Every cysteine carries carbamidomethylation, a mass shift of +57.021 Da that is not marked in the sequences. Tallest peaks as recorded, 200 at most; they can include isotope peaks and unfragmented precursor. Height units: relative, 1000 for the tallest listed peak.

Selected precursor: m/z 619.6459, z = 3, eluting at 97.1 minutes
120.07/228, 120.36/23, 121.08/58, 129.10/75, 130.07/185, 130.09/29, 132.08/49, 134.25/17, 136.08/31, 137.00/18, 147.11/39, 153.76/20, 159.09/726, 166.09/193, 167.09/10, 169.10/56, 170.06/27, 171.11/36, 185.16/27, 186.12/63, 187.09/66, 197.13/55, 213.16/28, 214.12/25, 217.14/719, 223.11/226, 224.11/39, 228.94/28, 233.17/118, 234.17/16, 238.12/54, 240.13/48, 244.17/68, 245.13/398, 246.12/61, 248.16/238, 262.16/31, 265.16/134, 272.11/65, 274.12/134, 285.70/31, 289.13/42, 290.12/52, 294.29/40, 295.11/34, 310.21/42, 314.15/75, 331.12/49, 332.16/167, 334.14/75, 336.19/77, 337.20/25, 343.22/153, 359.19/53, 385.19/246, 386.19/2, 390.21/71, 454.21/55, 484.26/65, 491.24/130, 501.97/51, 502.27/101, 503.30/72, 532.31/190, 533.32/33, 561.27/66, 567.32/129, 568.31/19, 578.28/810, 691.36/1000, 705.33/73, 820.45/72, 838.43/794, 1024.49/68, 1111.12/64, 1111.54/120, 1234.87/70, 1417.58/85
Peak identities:
y1 147.11
y2 248.16
y4 491.24
y4^2+ 246.12
y5 578.28
y6 691.36
y7 838.43
y8 1024.49
y9 1111.54
b2 245.13
b5 502.27
y1-18 129.10
y1-17 130.09
y3-18 359.19
y12-17^2+ 705.33
b5-18 484.26
a2 217.14
AP internal 169.10
LV-28 internal 185.16
LV internal 213.16
SW internal 274.12
PFS-18 internal 314.15
SNE internal 331.12
PFS internal 332.16
immonium W 159.09
Proposed sequence: MLVSAPFSWFLSNETK
Match confidence: almost certain
Other contenders: none found
Modifications: none; Theoretical neutral mass: 1855.9179 Da; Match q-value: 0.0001; From protein: Rhomboid-like protease (PF3D7_0506900, Q8I433); Species: Plasmodium falciparum; Neutral mass: 1855.916 Da

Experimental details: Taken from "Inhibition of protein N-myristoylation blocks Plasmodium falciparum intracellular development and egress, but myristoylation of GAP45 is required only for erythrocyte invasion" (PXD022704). Derived from Plasmodium falciparum 3D7. Conditions of this sample: strain: 3D7; material: schizont-stage parasites (saponin-lysed infected erythrocytes); treatment: vehicle (DMSO); time: 11 hours labelling, 34 to 45 hours post-invasion; medium: RPMI 1640 with Albumax II; extract: YnMyr-labelled proteins, neutravidin enriched. Proteins were cut into peptides with trypsin. The measurements were made on Q Exactive.